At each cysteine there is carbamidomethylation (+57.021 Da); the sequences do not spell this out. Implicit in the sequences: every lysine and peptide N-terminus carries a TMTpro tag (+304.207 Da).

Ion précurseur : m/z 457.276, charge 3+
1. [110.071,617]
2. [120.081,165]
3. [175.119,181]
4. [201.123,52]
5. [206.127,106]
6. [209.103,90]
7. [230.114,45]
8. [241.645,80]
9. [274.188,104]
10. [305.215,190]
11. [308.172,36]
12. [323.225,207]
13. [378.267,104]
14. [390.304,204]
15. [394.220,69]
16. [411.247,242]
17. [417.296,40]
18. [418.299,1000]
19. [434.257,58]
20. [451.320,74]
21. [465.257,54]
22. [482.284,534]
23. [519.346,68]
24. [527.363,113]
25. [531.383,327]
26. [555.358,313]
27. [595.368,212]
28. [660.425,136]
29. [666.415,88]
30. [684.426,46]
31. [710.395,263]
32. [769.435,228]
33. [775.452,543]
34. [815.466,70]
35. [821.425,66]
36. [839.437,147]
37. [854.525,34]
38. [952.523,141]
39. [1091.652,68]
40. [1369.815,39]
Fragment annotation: 110.07 immonium H, 175.12 y1, 241.65 y4++, 305.22 tag ion, 308.17 internal LHG, 390.30 a1, 418.30 b1, 465.26 y4-NH3, 482.28 y4, 531.38 b2, 595.37 y5, 660.43 b3, 710.40 y6, 775.45 b4, 821.43 y7-H2O, 839.44 y7, 952.52 y8, 1369.82 precursor
Putative IDs:
1. LLEDLHGLR [0.70]

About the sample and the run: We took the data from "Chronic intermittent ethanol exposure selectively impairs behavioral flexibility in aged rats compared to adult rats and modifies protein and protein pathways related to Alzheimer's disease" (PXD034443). The sample derives from Rattus norvegicus. Sample conditions: material: hippocampus; time: aged (70 weeks old at start); tmt mix: ethanol gavage and water gavage rats; fraction: 3. Digested with trypsin. Measurements were performed with Q Exactive HF as the instrument.